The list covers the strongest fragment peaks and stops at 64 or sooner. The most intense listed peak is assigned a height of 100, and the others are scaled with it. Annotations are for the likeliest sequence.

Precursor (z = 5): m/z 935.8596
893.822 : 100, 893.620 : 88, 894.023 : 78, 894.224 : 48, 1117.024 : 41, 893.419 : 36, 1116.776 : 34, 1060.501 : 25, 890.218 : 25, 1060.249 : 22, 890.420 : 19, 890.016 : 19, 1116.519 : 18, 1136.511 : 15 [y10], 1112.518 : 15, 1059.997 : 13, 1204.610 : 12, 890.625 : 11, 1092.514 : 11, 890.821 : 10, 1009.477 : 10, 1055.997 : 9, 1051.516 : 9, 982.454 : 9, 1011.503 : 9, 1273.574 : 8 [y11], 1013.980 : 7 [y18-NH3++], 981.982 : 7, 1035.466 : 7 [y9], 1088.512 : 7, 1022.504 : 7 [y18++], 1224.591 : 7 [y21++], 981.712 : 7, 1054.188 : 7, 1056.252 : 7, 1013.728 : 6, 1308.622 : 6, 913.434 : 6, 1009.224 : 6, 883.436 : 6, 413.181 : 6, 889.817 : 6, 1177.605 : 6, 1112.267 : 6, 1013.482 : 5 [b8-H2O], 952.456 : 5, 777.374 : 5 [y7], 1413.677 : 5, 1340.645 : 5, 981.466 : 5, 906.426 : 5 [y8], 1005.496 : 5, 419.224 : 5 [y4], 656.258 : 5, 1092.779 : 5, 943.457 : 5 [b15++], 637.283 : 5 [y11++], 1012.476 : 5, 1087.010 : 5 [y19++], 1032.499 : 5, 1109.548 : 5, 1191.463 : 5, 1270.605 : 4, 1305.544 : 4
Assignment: IVPEWQDYDQEIKQLQTLFQEEKELGTLHTEETQEGSQK
Conf.: high, 90%
Also possible: nothing close
Modified residues: none; Elemental formula: C205H316N52O73; Calculated mass: 4674.2613 Da; Precursor mass error: +0.1 ppm; Matched intensity: 10%; Backbone bonds with an ion: 10 of 38; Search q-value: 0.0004; Protein match: UDP-glucose:glycoprotein glucosyltransferase 1 (Uggt1, Q6P5E4); Location: 1509-1547; Precursor neutral mass: 4674.262 Da

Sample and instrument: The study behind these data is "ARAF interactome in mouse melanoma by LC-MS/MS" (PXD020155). In terms of species, the sample is from Mus musculus. Cleaved with trypsin. Run on Q Exactive HF-X, fragmented with HCD.